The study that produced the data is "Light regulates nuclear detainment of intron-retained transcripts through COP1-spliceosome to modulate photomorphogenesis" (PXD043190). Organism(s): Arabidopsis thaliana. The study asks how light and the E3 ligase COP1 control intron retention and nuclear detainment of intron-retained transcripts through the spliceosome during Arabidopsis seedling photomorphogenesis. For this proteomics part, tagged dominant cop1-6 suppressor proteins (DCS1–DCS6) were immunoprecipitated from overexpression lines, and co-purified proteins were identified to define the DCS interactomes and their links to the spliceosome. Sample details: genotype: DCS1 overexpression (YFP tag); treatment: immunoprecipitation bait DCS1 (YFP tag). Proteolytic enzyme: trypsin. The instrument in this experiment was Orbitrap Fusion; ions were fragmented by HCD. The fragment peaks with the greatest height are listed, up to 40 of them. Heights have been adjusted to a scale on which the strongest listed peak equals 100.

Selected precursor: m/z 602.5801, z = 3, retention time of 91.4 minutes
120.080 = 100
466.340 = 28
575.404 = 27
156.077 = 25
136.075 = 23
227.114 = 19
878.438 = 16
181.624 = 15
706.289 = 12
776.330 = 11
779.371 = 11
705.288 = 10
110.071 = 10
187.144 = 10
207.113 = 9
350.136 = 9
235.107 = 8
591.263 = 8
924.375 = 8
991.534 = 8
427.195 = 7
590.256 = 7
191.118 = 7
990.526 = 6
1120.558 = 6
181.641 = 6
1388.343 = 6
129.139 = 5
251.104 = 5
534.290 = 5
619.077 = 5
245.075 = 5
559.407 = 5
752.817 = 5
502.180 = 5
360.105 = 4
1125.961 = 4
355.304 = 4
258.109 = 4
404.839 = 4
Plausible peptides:
- YAADEDAFFADYAEAH | fairly high
Modified residues: none | Elemental formula: C82H104N18O29 | Error: -1.8 ppm | Bonds covered: 7 of 15 | Peptide ends: one end was not made by the enzyme | Residues whose order the peaks leave open: Y1-A2, A3-F9, A13-E14
Marked peaks: y1 = 156.077 | y2 = 227.114 | y4 = 427.195 | y5 = 590.256 | y6 = 705.288 | y7 = 776.330 | b2 = 235.107 | a2 = 207.113 | int(DE) = 245.075 | int(AAD) = 258.109 | int(ADY) = 350.136 | int(DED) = 360.105 | Imm-H = 110.071 | Imm-F = 120.080 | Imm-Y = 136.075